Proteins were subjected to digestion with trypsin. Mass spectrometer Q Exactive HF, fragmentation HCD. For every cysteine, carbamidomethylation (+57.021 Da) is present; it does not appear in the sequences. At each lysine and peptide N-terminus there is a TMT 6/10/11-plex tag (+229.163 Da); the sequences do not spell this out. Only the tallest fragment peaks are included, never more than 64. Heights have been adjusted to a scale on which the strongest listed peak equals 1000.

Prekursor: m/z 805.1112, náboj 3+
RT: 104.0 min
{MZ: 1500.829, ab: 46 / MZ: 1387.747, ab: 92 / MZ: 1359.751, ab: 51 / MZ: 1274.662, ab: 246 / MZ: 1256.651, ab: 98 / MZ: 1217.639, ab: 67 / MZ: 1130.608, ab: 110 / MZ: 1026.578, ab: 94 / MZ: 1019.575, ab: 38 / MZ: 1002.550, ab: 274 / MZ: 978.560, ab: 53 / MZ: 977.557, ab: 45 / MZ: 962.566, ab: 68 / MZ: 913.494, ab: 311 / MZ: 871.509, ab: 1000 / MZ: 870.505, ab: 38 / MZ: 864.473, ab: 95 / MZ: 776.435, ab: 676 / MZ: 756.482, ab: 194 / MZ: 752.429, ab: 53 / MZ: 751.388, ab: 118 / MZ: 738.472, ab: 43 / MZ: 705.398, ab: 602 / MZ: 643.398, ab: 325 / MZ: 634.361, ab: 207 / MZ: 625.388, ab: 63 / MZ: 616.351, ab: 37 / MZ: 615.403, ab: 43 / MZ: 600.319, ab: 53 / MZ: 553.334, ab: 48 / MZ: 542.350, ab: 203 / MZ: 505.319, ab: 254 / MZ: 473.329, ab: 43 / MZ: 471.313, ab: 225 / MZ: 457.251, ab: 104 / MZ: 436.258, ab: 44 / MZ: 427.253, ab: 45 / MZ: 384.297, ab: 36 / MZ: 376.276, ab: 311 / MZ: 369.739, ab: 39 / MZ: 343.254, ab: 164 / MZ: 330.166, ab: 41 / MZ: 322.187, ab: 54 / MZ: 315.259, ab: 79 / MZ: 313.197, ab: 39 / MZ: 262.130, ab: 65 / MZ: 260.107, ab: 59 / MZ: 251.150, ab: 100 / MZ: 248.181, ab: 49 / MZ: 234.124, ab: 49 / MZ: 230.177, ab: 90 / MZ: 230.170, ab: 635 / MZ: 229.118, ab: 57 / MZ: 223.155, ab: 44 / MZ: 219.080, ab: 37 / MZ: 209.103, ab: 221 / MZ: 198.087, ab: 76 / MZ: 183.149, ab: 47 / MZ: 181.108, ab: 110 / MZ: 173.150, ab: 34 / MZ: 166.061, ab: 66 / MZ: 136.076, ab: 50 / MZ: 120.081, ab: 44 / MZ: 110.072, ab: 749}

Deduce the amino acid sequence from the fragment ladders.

Precursor at m/z 805.1112 and 3+, hence neutral mass 2412.312 Da.

Beginning at water plus a proton (19.018), read the y ions from the C-terminus:
y1 376.276: +357.258 = K(+229.16)
y2 505.319: +129.043 = E
y3 634.361: +129.042 = E
y4 705.398: +71.037 = A
y5 776.435: +71.037 = A
y6 913.494: +137.059 = H
y7 1026.578: +113.084 = L/I
Step from the final y ion to the whole peptide (MH+): 1386.74 = an open gap

For the b series, read from the N-terminus and start from a proton (1.007):
b1 343.254: +342.247 = L/I with the terminal +229.16
b2 471.313: +128.059 = Q
b3 542.350: +71.037 = A
b4 643.398: +101.048 = T
b5 756.482: +113.084 = L/I
b6 871.509: +115.027 = D
b7 1002.550: +131.041 = M
b8 1130.608: +128.058 = Q
b9 1217.639: +87.031 = S
b10 1274.662: +57.023 = G
b11 1387.747: +113.085 = L/I
b12 1500.829: +113.082 = L/I

Peptide matched to the spectrum: LQATLDMQSGIIHAAEEK, computed mass 2412.309 Da. The masses do not tell L from I, so that choice is not read from the ladders.

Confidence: 99%
Assignments: {"imm. H": 110.072, "internal HA-CO": 181.108, "internal HA": 209.103, "internal IH-CO": 223.155, "internal LD": 229.118, "tag ion": 230.170, "internal IH": 251.150, "internal MQ": 260.107, "a1": 315.259, "internal IHA": 322.187, "internal TLD": 330.166, "b1": 343.254, "y1": 376.276, "y6^2+": 457.251, "b2": 471.313, "y2": 505.319, "b3": 542.350, "a4": 615.403, "y3-H2O": 616.351, "b4-H2O": 625.388, "y3": 634.361, "b4": 643.398, "y4": 705.398, "b5-H2O": 738.472, "b5": 756.482, "y5": 776.435, "b6": 871.509, "y6": 913.494, "b7": 1002.550, "y7": 1026.578, "b8": 1130.608, "b9": 1217.639, "b10-H2O": 1256.651, "b10": 1274.662, "a11": 1359.751, "b11": 1387.747, "b12": 1500.829}